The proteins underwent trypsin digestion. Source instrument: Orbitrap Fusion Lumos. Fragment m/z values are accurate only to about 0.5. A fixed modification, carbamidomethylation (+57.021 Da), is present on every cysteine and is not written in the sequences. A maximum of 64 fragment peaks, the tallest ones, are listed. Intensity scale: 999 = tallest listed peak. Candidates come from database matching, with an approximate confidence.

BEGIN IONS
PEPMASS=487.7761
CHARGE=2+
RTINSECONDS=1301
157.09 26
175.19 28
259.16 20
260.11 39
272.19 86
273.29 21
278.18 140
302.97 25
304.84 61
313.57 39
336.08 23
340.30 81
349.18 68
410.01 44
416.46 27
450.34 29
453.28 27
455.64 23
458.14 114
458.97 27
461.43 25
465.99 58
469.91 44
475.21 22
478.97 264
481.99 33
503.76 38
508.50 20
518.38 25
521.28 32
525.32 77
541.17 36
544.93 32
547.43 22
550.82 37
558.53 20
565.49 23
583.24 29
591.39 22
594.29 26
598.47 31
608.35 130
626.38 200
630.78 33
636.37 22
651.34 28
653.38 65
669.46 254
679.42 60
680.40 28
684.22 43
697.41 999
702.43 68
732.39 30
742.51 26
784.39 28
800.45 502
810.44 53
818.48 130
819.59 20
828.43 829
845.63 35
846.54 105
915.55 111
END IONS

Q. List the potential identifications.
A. RPTVATAMK - firm

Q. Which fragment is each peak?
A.
260.11: y2-H2O
278.18: y2
340.30: b7-H2O(2+)
349.18: y3
450.34: y4
478.97: prec-H2O(2+)
521.28: y5
525.32: b5
608.35: b6-H2O
626.38: b6
669.46: a7
679.42: b7-H2O
697.41: b7
800.45: a8 or y8-H2O
810.44: b8-H2O
818.48: y8
819.59: y8 M+1
828.43: b8

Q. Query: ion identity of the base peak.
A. mz=697.41; ion=b7; description=the first 7 residues (RPTVATA), charge 1+

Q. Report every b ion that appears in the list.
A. b5, b6, b7 and b8.

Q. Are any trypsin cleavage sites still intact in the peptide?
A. None.